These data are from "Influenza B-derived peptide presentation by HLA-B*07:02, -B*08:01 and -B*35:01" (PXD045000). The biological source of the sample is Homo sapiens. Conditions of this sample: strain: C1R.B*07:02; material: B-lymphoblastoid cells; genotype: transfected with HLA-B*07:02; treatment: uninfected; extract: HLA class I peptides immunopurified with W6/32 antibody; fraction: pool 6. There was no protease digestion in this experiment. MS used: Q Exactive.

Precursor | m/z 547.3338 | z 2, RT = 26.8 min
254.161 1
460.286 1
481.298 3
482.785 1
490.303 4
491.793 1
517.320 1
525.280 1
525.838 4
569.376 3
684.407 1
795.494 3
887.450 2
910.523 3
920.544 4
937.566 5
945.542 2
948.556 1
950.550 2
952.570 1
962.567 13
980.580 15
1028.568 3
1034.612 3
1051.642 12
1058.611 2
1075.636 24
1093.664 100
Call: RPRDALPRL, probable, 90%
Chemical formula: C47H84N18O12
Calculated monoisotopic mass: 1092.6516 Da
Intensity explained: 61%
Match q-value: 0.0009
Organism: Homo sapiens
Neutral mass: 1092.653 Da
Order not shown by the fragments: A5-R8
Peak annotations:
| m/z | ion |
|---|---|
| 254.161 | b2 |
| 460.286 | y8-H2O++ |
| 525.280 | b4 |
| 569.376 | y5 |
| 684.407 | y6 |
| 920.544 | y8-NH3 |
| 937.566 | y8 |
| 945.542 | b8-NH3 |
| 962.567 | b8 |
| 1093.664 | parent |